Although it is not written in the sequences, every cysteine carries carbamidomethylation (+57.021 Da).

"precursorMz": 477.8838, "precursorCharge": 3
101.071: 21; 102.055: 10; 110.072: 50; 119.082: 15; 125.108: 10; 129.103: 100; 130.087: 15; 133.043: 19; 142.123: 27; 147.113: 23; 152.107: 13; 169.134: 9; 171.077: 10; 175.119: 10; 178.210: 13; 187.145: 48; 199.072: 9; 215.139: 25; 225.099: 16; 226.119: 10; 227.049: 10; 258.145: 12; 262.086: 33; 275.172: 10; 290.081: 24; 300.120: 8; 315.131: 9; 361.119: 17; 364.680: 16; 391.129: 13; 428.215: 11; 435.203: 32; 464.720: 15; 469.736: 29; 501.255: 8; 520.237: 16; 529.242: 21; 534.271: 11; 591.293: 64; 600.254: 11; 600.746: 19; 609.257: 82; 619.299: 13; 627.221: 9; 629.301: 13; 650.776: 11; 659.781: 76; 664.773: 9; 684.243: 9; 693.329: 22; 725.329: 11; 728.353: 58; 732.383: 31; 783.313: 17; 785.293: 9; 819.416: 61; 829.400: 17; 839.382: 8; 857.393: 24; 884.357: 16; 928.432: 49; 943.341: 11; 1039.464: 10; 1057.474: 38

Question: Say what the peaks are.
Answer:
101.07 Q immonium
102.06 E immonium
110.07 H immonium
129.10 y1-18
130.09 y1-17
133.04 C(cam) immonium
147.11 y1
187.15 a2
215.14 b2
258.15 y2-17
262.09 internal TC
275.17 y2
290.08 internal CE
361.12 internal CEA
364.68 y6^2
391.13 internal TCE
435.20 y3
464.72 y8^2
520.24 y9-18^2
529.24 y9^2
534.27 y4
591.29 y5
600.25 y10-18^2
600.75 y10-17^2
609.26 y10^2
650.78 y11-18^2
659.78 y11^2
728.35 y6
839.38 y7-18
857.39 y7
928.43 y8
1039.46 y9-18
1057.47 y9

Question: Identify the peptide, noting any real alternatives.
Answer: LTCEAEHGVCQK - very strong

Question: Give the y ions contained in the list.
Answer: y1, y2, y3, y4, y5, y6, y7, y8, y9, y10 and y11.

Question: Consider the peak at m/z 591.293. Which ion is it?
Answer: m/z 591.293, ion y5, the last 5 residues (GVCQK), charge 1+.

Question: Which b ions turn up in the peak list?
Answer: b2.

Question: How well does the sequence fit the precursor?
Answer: The expected m/z is 477.8834, making the error +0.9 ppm.